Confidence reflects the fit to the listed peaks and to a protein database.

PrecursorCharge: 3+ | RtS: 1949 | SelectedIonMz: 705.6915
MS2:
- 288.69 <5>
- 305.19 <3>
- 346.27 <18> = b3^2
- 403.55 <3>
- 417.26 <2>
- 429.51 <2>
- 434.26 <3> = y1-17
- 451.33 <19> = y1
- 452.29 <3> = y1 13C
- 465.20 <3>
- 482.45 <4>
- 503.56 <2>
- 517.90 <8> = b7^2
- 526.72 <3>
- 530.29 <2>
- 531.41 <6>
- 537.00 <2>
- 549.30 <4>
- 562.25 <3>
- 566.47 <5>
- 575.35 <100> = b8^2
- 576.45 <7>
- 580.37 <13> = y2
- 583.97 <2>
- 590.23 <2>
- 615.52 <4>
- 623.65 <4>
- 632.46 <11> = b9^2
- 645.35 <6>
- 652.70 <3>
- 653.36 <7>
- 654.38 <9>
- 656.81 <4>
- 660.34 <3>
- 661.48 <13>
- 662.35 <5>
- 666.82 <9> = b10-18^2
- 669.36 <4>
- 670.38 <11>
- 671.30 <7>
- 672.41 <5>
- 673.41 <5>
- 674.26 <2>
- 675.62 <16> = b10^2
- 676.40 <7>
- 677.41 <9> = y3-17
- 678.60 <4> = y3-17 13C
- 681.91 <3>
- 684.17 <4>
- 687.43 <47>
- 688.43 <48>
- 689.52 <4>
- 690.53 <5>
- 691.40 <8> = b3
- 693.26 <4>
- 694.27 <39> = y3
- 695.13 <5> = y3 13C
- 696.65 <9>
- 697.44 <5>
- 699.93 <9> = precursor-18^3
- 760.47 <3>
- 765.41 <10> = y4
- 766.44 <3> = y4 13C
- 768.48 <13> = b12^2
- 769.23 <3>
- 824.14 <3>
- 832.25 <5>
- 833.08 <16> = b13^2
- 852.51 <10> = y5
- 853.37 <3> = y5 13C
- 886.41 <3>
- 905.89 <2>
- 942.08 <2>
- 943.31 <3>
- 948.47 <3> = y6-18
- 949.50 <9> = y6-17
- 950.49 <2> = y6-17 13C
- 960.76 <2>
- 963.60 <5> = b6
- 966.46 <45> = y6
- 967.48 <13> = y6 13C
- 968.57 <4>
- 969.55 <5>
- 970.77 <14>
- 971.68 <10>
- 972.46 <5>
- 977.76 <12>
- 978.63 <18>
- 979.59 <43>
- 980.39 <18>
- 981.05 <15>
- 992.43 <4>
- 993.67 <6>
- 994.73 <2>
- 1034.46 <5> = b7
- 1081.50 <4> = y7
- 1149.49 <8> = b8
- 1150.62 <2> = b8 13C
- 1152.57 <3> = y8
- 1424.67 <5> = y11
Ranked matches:
1) [+304.2071]-RDDNSAAN[+0.9840]NSANEK[+304.2071] (confident)
Modifications: a TMTpro tag on the N-terminus, deamidation on N8 and a TMTpro tag on K14 | Molecular formula: C72[13C]14H141N23[15N]4O34 | Precursor mass error: +2.0 ppm | Matched intensity: 48% | Backbone bonds with an ion: 9 of 13 | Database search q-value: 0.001 | Observed mass: 2114.053 Da | Order taken from the database: R1-D3, N4-A6

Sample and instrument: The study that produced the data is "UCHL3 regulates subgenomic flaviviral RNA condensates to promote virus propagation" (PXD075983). Sampled organism(s): Homo sapiens. Sample conditions: strain: HEK293; material: streptavidin pulldown of cell lysate; extract: biotinylated proteins (BASU proximity labelling, streptavidin enrichment); mixed conditions: ZIKV sfRNA-BoxB or control RNA motif, Zika virus or mock infection. Enzymatic digestion was performed using trypsin. Instrument used: Q Exactive HF. Fragmentation used: CID. Fragment tolerance: 0.5 m/z.